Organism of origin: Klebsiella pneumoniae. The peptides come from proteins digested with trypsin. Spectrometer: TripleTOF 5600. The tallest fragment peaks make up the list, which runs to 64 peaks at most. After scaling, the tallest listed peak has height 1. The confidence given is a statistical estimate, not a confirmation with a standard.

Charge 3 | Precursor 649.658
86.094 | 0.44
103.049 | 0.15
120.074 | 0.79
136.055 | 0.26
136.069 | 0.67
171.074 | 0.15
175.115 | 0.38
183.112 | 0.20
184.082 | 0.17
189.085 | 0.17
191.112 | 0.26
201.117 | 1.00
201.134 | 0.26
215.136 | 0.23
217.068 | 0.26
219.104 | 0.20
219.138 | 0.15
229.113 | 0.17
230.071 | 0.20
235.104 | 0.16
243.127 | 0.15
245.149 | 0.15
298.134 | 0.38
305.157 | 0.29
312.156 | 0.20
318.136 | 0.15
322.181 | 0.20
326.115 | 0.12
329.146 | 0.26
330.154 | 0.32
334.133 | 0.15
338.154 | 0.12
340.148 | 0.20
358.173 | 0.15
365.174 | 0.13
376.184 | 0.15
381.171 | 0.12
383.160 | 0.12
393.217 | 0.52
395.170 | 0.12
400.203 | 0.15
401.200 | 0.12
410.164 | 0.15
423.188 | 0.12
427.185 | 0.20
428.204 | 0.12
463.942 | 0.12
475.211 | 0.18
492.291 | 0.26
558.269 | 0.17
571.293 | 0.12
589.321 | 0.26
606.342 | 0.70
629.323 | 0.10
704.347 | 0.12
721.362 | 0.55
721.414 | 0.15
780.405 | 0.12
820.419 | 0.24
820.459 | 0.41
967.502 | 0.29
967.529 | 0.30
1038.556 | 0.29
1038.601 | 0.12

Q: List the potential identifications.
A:
1) DLSELSTYAFVDNVAFR (99%)

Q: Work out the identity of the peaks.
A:
* 86.094 = imm. L/I
* 298.134 = b3-H2O
* 305.157 = y2-NH3
* 322.181 = y2
* 329.146 = int(VDN)
* 393.217 = y3
* 423.188 = int(STYA)
* 427.185 = b4-H2O
* 492.291 = y4
* 558.269 = b5
* 606.342 = y5
* 704.347 = y6-NH3
* 721.362 = y6
* 820.419 = y7
* 967.502 = y8
* 1038.556 = y9

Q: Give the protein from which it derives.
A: Uncharacterized protein YciO (IE992_06835, A0A927DXM4), residues 75 to 91 (other genes whose proteins hold it: 6).